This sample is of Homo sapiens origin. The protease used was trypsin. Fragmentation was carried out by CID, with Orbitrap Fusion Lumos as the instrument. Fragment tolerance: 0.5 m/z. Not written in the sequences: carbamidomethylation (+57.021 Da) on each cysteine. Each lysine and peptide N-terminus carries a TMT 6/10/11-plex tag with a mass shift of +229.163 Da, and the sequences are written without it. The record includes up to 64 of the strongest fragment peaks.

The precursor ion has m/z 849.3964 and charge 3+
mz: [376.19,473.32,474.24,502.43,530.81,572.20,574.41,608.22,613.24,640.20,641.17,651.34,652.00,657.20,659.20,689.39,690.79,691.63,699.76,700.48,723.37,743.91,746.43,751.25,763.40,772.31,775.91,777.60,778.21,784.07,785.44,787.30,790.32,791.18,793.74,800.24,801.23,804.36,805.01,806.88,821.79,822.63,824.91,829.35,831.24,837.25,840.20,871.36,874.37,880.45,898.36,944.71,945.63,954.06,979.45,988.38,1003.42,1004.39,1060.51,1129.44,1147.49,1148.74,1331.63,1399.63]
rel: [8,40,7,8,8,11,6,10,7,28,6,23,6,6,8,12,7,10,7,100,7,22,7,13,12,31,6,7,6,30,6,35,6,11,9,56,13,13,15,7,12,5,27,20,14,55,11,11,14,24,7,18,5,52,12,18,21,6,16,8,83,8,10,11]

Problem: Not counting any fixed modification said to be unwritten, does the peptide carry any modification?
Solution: Affirmative: phosphorylation on S18.

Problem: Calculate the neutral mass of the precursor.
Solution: Subtract 1.00728 from the m/z and multiply the result by 3: 2545.167 Da.

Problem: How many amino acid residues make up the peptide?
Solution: Peptide length = 20 residues.

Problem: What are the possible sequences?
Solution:
- SSPASSQEGSPSGDQQFS[Phospho]PK (99%)

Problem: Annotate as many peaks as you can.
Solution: 473.32: y2 +PK, 640.20: y3 +S[Phospho], 787.30: y4 +F, 608.22: y8^2, 1399.63: y10 +PS, 700.48: y10^2, 743.91: y11^2 +S, 772.31: y12^2 +G, 837.25: y13^2 +E, 572.20: b4, 659.20: b5 +S, 746.43: b6 +S, 874.37: b7 +Q, 1003.42: b8 +E, 502.43: b8^2, 1147.49: b10 +GS, 574.41: b10^2, 1331.63: b12 +PS, 880.45: b16^2, 954.06: b17^2 +F, 689.39: y4-H3PO4, 898.36: y5-NH3, 651.34: y10-H3PO4^2, 723.37: y12-H3PO4^2, 763.40: y12-H2O^2, 1129.44: b10-H2O, 657.20: b12-H2O^2, 871.36: b16-H2O^2, 988.38: b18-H3PO4^2 or y16^2, 1060.51: y7-H3PO4 or b9, 474.24: y2 isotope, 641.17: y3 isotope, 1004.39: b8 isotope

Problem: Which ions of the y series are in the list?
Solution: y2, y3, y4, y8, y10, y11, y12 and y13.

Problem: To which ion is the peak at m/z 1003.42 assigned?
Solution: m/z 1003.42 corresponds to b8, i.e. the first 8 residues (SSPASSQE), charge 1+.

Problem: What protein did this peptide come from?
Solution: PAX-interacting protein 1 (PAXIP1, Q6ZW49), residues 218 to 237.

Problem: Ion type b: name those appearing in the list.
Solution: b4, b5, b6, b7, b8, b10, b12, b16 and b17.